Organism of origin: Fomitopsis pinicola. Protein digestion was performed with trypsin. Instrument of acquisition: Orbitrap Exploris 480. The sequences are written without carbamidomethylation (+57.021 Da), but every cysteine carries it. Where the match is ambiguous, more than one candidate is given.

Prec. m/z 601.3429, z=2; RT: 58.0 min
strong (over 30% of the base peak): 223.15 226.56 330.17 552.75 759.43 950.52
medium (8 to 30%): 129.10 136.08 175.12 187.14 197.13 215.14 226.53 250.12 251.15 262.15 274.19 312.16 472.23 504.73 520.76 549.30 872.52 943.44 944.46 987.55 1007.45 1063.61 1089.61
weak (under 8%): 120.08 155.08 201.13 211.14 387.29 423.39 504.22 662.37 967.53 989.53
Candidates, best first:
* ITDLPLSSSLR, probability 99%
Modified residues: none; Formula: C52H92N14O18; Monoisotopic mass: 1200.6714 Da; Mass error: -0.1 ppm; Matched intensity: 39%; Bonds covered: 6 of 10; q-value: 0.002; Measured neutral mass: 1200.671 Da
Fragment matches:
  175.12 y1
  549.30 y5
  662.37 y6
  759.43 y7
  872.52 y8
  987.55 y9
  215.14 b2
  330.17 b3
  197.13 b2-H2O
  312.16 b3-H2O
  187.14 a2